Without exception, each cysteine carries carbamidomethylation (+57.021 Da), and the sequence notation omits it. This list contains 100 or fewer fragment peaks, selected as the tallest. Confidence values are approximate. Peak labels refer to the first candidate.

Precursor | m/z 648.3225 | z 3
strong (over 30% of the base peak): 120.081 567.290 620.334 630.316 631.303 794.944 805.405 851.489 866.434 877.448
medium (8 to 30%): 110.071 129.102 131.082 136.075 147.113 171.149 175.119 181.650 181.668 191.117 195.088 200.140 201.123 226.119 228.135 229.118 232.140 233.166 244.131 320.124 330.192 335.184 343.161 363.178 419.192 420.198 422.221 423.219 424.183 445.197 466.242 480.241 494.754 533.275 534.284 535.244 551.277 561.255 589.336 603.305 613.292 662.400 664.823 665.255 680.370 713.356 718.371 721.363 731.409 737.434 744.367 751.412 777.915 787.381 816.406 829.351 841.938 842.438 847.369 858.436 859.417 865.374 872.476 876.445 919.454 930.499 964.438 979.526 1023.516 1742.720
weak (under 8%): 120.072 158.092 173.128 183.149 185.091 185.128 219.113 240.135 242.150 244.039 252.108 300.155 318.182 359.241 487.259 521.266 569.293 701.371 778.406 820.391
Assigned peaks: [(175.119, "y1"), (232.140, "y2"), (466.242, "y4"), (567.290, "y5"), (680.370, "y6"), (751.412, "y7"), (866.434, "y8"), (979.526, "y9"), (665.255, "b6"), (865.374, "b8"), (964.438, "b9"), (158.092, "y1-NH3"), (847.369, "b8-H2O"), (424.183, "b8-H2O 2+"), (110.071, "imm H"), (136.075, "imm Y")]
Sequences that fit:
1) EHPDDAVTVLDALTYAGR (almost certain, 99%)
Monoisotopic mass: 1941.9432 Da; Precursor error: +1.3 ppm; Bonds covered: 10 of 17; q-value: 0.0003; Protein match: dTDP-glucose 4,6-dehydratase (rmlB, P9WN65); Position in protein: 23-40

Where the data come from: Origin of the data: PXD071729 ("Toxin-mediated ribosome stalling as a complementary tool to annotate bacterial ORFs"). Species of origin: Mycobacterium tuberculosis H37Rv. Proteolytic enzyme: trypsin. Analysis was carried out on Orbitrap Eclipse.